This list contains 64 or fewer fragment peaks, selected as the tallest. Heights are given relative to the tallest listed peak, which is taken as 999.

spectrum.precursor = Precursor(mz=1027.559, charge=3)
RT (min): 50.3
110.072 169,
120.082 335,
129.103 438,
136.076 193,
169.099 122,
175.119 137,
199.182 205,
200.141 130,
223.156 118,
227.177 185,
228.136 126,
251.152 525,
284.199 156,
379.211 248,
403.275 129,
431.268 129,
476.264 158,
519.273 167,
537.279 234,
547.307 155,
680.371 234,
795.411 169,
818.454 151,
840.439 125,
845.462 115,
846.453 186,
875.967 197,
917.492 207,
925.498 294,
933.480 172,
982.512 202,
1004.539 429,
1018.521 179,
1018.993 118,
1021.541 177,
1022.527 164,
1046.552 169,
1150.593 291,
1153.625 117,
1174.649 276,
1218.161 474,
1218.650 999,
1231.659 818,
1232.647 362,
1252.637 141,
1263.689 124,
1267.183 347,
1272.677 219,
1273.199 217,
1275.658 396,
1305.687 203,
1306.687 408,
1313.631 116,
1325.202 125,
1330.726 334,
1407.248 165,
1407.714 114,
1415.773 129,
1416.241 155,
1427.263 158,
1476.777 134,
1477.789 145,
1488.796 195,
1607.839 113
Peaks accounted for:
mz,ion
476.264,y4
547.307,y5
846.453,y8
917.492,y9
1004.539,y10
1231.659,y13
1330.726,y14
1488.796,y16
1272.677,y26++
1415.773,y29++
251.152,b2
379.211,b3
537.279,b5
818.454,b8
933.480,b9
1046.552,b10
1174.649,b11
840.439,b16++
875.967,b17++
925.498,b18++
982.512,b20++
1153.625,b24++
129.103,y1-H2O
1263.689,y26-H2O++
1407.248,y29-NH3++
519.273,b5-H2O
223.156,a2
1021.541,precursor-H2O+++
228.136,int(AVG)
110.072,imm. H
120.082,imm. F
Potential peptides:
1. LHQGTPLADLKEAFASAVGGISAAEVASLEK - 99%
Modifications: none
Matched intensity: 50%
Bond coverage: 18 of 30
Species: Nitratidesulfovibrio vulgaris
Another precursor seems to contribute: ILGFVNPPVVGQHIMAAALGAQVDASIYAR, 3+, precursor 1026.90. Ions: y1 175.119, b2 227.177, b3 284.199, b4 431.268, y6 680.371, y9 1022.527, y11 1150.593, y15 1476.777

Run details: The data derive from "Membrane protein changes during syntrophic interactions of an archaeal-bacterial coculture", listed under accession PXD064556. The study covers Nitratidesulfovibrio vulgaris str. Hildenborough and Methanococcus maripaludis S2. Stationary-phase cells pelleted, washed, sonicated in Tris; 100 µg protein reduced, alkylated and trypsin-digested by protein aggregation capture; peptides analysed by EASY nanoLC1000 with Orbitrap Exploris 480 MS/MS, label-free. Conditions of this sample: material: whole cells; medium: CCMA medium, anaerobic, 37 °C; time: stationary phase. The sample was digested using trypsin. The instrument was Orbitrap Exploris 480, and the fragmentation method was HCD.